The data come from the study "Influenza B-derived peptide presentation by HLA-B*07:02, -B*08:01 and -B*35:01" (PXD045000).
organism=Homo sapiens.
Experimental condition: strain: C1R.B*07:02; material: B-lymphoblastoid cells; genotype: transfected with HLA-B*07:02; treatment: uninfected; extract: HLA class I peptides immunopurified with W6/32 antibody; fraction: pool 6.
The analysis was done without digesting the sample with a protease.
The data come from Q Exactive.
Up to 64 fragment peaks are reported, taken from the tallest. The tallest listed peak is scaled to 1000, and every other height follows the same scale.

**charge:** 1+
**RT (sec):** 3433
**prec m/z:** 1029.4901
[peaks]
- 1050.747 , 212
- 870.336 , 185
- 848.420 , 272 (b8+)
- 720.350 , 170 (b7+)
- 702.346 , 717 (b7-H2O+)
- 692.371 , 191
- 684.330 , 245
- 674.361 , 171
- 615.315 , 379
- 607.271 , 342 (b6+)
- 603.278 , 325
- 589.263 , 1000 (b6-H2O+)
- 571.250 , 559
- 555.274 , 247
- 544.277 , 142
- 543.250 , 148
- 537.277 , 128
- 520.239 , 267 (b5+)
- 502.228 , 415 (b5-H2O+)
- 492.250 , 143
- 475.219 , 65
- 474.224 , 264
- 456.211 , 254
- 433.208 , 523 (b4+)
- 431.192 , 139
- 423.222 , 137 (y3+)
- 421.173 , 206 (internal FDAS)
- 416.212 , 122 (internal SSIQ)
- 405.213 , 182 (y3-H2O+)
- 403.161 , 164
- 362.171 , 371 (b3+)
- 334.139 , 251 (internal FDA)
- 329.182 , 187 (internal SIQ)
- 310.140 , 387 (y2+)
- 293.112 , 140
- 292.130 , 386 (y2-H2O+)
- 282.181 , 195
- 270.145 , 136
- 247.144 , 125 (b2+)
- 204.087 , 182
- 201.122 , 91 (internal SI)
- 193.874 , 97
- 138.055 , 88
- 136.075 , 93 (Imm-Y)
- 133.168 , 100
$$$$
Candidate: VFDASSIQY
P(correct): 99%
Calculated monoisotopic mass: 1028.4815 Da
Precursor error: +1.3 ppm
Intensity explained: 56%
Source protein: Interferon-induced protein 44 (IFI44, Q8TCB0)
Position in protein: 310-318
Protein's organism: Homo sapiens